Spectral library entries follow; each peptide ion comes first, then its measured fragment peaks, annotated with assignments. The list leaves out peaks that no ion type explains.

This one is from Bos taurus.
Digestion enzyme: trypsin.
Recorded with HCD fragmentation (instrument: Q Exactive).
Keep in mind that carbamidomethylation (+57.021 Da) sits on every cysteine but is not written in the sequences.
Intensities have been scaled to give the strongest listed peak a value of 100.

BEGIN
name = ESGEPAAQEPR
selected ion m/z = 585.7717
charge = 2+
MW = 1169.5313
#1 (175.119,12%) (y1)
#2 (199.072,10%) (b2-H2O)
#3 (272.172,13%) (y2)
#4 (274.101,11%) (b3)
#5 (384.705,26%) (y7^2)
#6 (600.306,31%) (y5)
#7 (751.366,13%) (y7-NH3)
#8 (768.400,100%) (y7)
#9 (954.454,13%) (y9)
END
Match confidence: confident, 99%